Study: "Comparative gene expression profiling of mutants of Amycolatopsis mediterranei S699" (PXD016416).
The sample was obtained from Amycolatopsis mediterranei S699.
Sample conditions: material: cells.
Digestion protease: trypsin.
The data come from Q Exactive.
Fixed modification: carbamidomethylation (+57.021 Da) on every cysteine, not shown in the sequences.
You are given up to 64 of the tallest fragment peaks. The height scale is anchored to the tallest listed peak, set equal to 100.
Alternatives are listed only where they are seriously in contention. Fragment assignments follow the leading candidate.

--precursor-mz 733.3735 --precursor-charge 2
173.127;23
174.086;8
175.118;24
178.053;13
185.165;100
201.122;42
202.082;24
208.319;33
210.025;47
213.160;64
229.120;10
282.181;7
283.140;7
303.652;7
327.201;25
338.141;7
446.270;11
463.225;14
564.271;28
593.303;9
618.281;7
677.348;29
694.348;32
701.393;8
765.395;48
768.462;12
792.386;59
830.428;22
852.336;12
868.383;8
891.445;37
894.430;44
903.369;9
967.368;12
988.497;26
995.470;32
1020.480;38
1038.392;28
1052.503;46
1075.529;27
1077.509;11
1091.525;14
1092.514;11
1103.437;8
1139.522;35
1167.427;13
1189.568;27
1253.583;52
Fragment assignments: 175.118: y1; 446.270: y4; 593.303: y5; 694.348: y6; 765.395: y7; 894.430: y8; 995.470: y9; 1052.503: y10; 1139.522: y11; 1253.583: y12; 213.160: b2; 327.201: b3; 1020.480: b10; 701.393: y7-CH4SO; 830.428: y8-CH4SO; 988.497: y10-CH4SO; 1075.529: y11-CH4SO; 1189.568: y12-CH4SO; 618.281: y12-H2O(2+); 185.165: a2; 174.086: internal NS-CO; 202.082: internal NS
Plausible peptides:
1. LVNSGTEATM(ox)SAIR	near certain, 99%
PTMs: oxidation on M10
Formula: C59H104N18O23S
Error: +5.6 ppm
Share of listed intensity explained: 59%
Bond coverage: 10 of 13
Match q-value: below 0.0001
Protein: Glutamate-1-semialdehyde 2,1-aminomutase (hemL, A0A9R0U5X9)
Location: 115-128
Organism: Amycolatopsis mediterranei
Observed mass: 1464.732 Da
Residues whose order the peaks leave open: L1-V2, S11-I13